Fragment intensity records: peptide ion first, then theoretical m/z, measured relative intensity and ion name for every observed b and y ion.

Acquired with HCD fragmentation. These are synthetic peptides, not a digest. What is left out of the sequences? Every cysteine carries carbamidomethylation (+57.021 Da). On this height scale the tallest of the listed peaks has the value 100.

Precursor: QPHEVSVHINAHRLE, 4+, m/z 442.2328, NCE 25
148.060=20 = y1, 226.119=4 = b2,
261.145=6 = y2, 313.174=6 = y5^2,
330.514=55 = y8^3, 363.537=11 = y9^3,
370.196=15 = y6^2, 392.548=19 = y10^3,
417.246=27 = y3, 425.570=17 = y11^3,
426.738=52 = y7^2, 468.585=4 = y12^3,
495.267=100 = y8^2, 502.596=4 = b13^3,
514.270=65 = b9^2, 514.271=65 = y13^3,
540.290=8 = b14^3, 544.802=16 = y9^2,
546.622=14 = y14^3, 554.305=23 = y4,
588.318=69 = y10^2, 625.342=11 = y5,
637.852=21 = y11^2, 702.373=7 = y12^2,
739.385=32 = y6, 852.469=9 = y7

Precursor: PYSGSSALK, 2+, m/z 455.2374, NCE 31
147.113=21 = y1, 260.197=9 = y2,
261.123=20 = b2, 331.234=4 = y3,
348.155=5 = b3, 406.711=2 = y8^2,
505.298=3 = y5, 562.320=10 = y6,
649.352=100 = y7, 812.415=62 = y8

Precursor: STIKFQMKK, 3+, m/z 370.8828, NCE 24
147.113=70 = y1, 189.087=18 = b2,
275.208=10 = y2, 353.200=18 = b6^2,
405.239=30 = y6^2, 406.248=14 = y3,
461.781=100 = y7^2, 512.305=34 = y8^2,
681.375=30 = y5, 809.470=9 = y6

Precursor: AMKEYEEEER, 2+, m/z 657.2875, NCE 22
304.162=22 = y2, 331.180=13 = b3,
460.222=15 = b4, 556.249=100 = y8^2,
621.769=16 = y9^2, 691.289=14 = y5,
854.353=39 = y6, 983.395=50 = y7,
1010.414=14 = b8, 1111.490=18 = y8